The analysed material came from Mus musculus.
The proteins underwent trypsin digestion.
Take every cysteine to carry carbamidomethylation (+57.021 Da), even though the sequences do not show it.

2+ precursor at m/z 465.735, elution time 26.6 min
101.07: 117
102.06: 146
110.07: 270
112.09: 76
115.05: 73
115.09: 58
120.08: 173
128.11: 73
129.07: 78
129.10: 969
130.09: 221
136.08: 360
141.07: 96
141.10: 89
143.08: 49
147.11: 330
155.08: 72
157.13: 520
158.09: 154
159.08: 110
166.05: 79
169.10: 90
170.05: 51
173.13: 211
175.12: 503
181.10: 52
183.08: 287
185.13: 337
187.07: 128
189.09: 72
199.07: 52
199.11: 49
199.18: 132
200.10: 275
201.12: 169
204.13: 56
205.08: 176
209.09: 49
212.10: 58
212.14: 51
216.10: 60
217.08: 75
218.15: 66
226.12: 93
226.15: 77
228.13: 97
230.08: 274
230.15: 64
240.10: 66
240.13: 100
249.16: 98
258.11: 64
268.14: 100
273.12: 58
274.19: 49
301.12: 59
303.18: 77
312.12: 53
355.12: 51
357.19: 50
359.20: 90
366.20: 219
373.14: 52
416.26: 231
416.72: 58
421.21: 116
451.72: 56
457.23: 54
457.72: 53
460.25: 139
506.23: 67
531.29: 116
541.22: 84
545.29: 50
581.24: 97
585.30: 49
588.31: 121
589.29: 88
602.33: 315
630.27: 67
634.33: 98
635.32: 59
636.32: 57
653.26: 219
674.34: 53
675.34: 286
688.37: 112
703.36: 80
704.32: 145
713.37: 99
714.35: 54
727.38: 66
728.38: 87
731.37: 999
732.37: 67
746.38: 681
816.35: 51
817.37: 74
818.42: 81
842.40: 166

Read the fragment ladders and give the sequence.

Charge 2+ and m/z 465.735 put the neutral mass of the precursor at 929.455 Da.

y ladder as read from the C-terminus, with water plus a proton (19.018) as the base:
y1 175.12: +156.10 = R
y2 303.18: +128.06 = Q
y3 416.26: +113.08 = L/I
y4 531.29: +115.03 = D
y5 602.33: +71.04 = A
y6 731.37: +129.04 = E
MH+ exceeds the last y ion by 199.09, corresponding to a gap that may be A + Q (this step gives no order)

That gives (199.09 Da)EADLQR; these steps do not settle the rest. Leu and Ile weigh the same, so both are written L.

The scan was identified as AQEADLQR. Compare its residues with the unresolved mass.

- AQ: calculated 199.096, observed 199.09
Peptide mass: 929.457 Da (calculated).

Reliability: 0.99
Annotation: y6 at 731.37 | y1 at 175.12 | y5 at 602.33 | b2-17 at 183.08 | b2 at 200.10 | y3 at 416.26 | y7-17 at 842.40 | y1-17 at 158.09 | imm(E) at 102.06 | imm(Q) at 101.07 | y4 at 531.29 | y7-18^2 at 421.21 | y2 at 303.18 | imm(R-17) at 112.09 | y6-17 at 714.35 | b3-17 at 312.12 | y6-18^2 at 357.19 | y5-17 at 585.30